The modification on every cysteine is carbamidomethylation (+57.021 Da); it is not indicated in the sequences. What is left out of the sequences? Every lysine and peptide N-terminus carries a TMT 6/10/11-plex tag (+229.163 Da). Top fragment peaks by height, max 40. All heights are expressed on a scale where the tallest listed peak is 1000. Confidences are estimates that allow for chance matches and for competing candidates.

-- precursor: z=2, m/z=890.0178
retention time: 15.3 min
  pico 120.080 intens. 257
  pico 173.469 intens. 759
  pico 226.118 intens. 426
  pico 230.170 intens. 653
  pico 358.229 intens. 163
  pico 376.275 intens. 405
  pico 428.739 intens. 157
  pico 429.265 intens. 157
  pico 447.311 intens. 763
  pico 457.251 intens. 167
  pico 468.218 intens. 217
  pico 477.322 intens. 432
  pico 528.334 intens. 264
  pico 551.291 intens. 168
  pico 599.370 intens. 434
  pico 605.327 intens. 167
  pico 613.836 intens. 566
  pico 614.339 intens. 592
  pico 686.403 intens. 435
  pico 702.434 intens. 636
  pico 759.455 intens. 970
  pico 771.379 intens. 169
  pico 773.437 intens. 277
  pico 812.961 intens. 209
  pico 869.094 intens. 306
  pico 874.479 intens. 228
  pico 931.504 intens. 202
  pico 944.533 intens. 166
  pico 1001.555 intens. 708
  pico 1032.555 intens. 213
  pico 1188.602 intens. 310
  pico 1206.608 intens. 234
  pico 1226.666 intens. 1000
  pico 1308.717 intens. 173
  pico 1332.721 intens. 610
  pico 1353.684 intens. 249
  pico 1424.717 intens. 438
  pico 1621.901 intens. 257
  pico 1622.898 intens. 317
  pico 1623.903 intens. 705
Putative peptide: QIKEEMDAK
How sure: very likely
Mods: only the fixed ones; Calculated monoisotopic mass: 1778.0217 Da; Mass error: -0.3 ppm; Intensity explained: 18%; Protein match: Ribosomal protein L19 (CTHT_0047080, G0S9T3); Protein's organism: Chaetomium thermophilum; Observed mass: 1778.021 Da; Order not shown by the fragments: K3-D7
Matched peaks:
230.170: whole tag
358.229: b1
376.275: y1
447.311: y2
1308.717: y7
1332.721: b7

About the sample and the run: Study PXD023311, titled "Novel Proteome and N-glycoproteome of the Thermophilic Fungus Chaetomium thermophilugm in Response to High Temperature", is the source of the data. Taxonomy: Thermochaetoides thermophila. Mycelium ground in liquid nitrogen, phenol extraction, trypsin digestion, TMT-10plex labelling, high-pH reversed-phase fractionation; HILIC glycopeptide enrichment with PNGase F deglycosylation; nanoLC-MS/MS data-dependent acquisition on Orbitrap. Recorded for this sample: strain: CGMCC 3.17990; material: mycelium; medium: CCM medium; time: 3 days growth; temperature: 30, 50 and 55 °C mixed in one TMT set; fraction: 13. Protease used: trypsin. The mass spectrometer used was Q Exactive Plus, with HCD as the fragmentation method.